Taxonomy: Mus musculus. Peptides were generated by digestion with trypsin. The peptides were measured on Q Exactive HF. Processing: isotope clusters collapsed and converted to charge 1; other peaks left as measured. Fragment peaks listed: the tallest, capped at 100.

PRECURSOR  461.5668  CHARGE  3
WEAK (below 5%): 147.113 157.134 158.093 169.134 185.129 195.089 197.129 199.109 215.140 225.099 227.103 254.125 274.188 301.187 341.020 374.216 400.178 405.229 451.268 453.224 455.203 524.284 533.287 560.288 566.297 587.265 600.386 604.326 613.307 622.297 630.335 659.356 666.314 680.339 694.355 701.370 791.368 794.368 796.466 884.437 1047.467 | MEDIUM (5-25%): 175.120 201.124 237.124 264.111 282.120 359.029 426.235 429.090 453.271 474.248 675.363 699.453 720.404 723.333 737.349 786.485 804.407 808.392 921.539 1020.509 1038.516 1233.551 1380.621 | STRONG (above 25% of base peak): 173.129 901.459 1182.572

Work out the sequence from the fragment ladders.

The precursor, m/z 461.5668 with charge state 3+, has neutral mass 1381.679 Da.

The y series is read from the C-terminus and starts from water plus a proton (19.018):
y1 175.120: +156.102 = R
y2 274.188: +99.068 = V
y3 405.229: +131.041 = M
y4 533.287: +128.058 = Q
y5 604.326: +71.039 = A
y6 675.363: +71.037 = A
y7 804.407: +129.044 = E
y8 901.459: +97.052 = P
y9 1038.516: +137.057 = H
y11 1182.572: +144.056 = a mass that would fit G + S
How far from the last y ion to MH+? 200.11 = a mass that would fit L/I + S, or T + V

These singly charged ions give only part of the sequence: [gap 200.11][gap 144.056]HPEAAQMVR.

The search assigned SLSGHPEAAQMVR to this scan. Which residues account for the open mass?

SL weighs 200.116, for the gap of 200.11.
SG weighs 144.053, for the gap of 144.056.
Calculated mass 1381.677 Da; observed 1381.679 Da.

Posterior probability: 0.99
Identified fragments:
| m/z | ion |
|---|---|
| 158.093 | y1-NH3 |
| 173.129 | a2 |
| 175.120 | y1 |
| 195.089 | GH internal |
| 199.109 | PE-CO internal |
| 201.124 | b2 |
| 227.103 | PE internal |
| 264.111 | SGH-H2O internal |
| 274.188 | y2 |
| 282.120 | SGH internal |
| 405.229 | y3 |
| 533.287 | y4 |
| 604.326 | y5 |
| 675.363 | y6 |
| 804.407 | y7 |
| 884.437 | y8-NH3 |
| 901.459 | y8 |
| 1020.509 | y9-H2O |
| 1038.516 | y9 |
| 1182.572 | y11 |